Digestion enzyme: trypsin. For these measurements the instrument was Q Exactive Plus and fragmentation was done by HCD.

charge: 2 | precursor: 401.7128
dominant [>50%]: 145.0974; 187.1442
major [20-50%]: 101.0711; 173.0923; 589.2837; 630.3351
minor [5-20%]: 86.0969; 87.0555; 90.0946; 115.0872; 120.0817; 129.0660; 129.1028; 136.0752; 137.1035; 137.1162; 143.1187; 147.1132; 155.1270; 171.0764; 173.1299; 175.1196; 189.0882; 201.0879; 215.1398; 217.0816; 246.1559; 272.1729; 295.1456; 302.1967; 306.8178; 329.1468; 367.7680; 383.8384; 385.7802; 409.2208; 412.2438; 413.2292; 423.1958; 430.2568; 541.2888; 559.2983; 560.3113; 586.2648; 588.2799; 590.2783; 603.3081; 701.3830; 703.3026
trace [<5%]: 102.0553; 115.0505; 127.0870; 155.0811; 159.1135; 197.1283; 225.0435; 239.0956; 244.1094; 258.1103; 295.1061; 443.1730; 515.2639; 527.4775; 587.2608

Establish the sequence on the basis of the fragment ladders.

The neutral mass of the precursor (m/z 401.7128, 2+) is 801.411 Da.

y ladder from the C-terminus, baseline water + proton = 19.018:
y1 155.1270: +136.1092 = K(+8.01)
y2 302.1967: +147.0697 = F
y3 430.2568: +128.0601 = Q
y4 559.2983: +129.0415 = E
y5 630.3351: +71.0368 = A
From the last y ion up to MH+: 172.08 = a gap, perhaps A + T

So far the sequence reads <gap 172.08>AEQFK(+8.01), with masses in place of the unread parts.

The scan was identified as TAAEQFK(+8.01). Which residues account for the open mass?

Gap 172.08 -> TA (172.085)
Calculated mass 801.411 Da; observed 801.411 Da.

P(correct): 99%
Ion assignments: Imm-Q (101.0711), Imm-E (102.0553), Imm-F (120.0817), y1-H2O (137.1162), a2 (145.0974), b2-H2O (155.0811), y1 (155.1270), b2 (173.0923), y2 (302.1967), internal AEQ (329.1468), y3-H2O (412.2438), y3-NH3 (413.2292), y3 (430.2568), y4-H2O (541.2888), y4 (559.2983), y5 (630.3351)